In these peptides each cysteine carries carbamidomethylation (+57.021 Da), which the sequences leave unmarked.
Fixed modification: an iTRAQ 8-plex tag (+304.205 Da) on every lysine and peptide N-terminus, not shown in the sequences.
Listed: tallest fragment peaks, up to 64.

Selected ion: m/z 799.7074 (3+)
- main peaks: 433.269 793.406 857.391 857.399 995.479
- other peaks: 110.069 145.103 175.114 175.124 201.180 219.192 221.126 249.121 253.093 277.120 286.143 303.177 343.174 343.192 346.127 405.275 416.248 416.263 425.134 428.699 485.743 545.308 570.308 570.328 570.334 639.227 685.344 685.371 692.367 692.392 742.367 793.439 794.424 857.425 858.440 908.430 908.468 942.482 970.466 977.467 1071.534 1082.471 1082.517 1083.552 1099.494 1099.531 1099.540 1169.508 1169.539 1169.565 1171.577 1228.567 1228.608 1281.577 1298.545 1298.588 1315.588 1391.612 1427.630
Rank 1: QHN(+0.98)GDIEESSSDTFEIQR [almost certain, 99%]
Molecular formula: C92[13C]7H153N28[15N]O40
Theoretical neutral mass: 2396.1035 Da
Precursor mass error: -1.3 ppm
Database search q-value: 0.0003
Observed mass: 2396.100 Da
Order taken from the database: Q17-R18
Ion assignments:
857.399 b5
433.269 b1
793.406 y6
995.479 y8
110.069 immonium H
692.367 y5
1082.517 y9
1169.539 y10
1228.567 b8
416.263 y3
1099.531 b7
742.367 b4
253.093 internal HN(+0.98)
485.743 b6 2+
545.308 y4
1298.588 y11
303.177 y2
570.328 b2
249.121 internal TF
1427.630 y12
685.344 b3
908.430 y7
277.120 internal FE
1071.534 a7
405.275 a1
221.126 internal TF-CO
1281.577 y11-NH3
977.467 y8-H2O
1315.588 b9

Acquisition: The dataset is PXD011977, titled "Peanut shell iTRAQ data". This one is from Arachis hypogaea. Sample details: run type: fraction series; material: shell; extract: high-pH reversed-phase peptide fraction; itraq channels: mixed treatment conditions. Proteins were subjected to digestion with trypsin. Acquisition instrument: TripleTOF 5600.